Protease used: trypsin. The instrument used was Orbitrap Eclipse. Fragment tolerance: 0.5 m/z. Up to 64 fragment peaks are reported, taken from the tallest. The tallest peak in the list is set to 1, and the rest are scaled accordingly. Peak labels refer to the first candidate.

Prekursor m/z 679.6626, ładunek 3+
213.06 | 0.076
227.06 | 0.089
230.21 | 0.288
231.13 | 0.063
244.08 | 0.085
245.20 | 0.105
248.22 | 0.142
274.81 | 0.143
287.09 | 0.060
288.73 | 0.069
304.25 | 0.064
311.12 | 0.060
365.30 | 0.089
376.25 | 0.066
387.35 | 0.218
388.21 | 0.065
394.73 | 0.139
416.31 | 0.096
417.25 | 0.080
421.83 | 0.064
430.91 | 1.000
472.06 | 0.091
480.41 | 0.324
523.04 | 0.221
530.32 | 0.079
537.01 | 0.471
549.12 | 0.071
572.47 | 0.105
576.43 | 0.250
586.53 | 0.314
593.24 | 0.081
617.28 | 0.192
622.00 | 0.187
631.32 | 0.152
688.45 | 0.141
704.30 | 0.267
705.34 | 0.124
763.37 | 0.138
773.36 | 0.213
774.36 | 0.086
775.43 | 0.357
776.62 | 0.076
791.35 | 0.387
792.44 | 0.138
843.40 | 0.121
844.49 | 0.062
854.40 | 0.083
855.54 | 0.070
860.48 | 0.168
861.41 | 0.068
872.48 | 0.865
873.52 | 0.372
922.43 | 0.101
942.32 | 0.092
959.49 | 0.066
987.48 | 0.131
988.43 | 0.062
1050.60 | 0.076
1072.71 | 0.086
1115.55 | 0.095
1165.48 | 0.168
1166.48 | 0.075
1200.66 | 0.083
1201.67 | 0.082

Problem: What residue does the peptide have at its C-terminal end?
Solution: Arginine, written R.

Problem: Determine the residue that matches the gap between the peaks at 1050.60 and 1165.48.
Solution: Delta = 114.88; match: aspartate (D) (residue mass 115.03).

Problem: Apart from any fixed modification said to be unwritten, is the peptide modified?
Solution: Yes. Modification entry: a TMT 6/10/11-plex tag on the N-terminus and carbamidomethylation on C2.

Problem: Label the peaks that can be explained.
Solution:
mz,ion
304.25,y(2) +ER
417.25,y(3) +L
530.32,y(4) +L
617.28,y(5) +S
688.45,y(6) +A
775.43,y(7) +S
872.48,y(8) +P
987.48,y(9) +D
1115.55,y(10) +Q
416.31,b(1) +(+229.16)-W
288.73,b(2)++ +C(+57.02)
704.30,b(3) +Q
791.35,b(4) +S
922.43,b(5) +M
1050.60,b(6) +Q
1165.48,b(7) +D
287.09,y(2)-NH3
773.36,b(4)-H2O
763.37,a(4)
705.34,b(3) isotope
776.62,y(7) isotope
792.44,b(4) isotope
873.52,y(8) isotope
988.43,y(9) isotope
1166.48,b(7) isotope

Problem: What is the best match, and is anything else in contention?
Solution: (+229.16)-WC(+57.02)QSMQDPSASLLER
Posterior probability: 99%

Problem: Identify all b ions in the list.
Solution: b1, b2, b3, b4, b5, b6 and b7.

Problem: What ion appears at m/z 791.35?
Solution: Ion b(4) is the peak at m/z 791.35: the first 4 residues (WCQS), charge 1+.

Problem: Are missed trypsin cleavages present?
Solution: No missed cleavages.

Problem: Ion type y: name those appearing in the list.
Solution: y2, y3, y4, y5, y6, y7, y8, y9 and y10.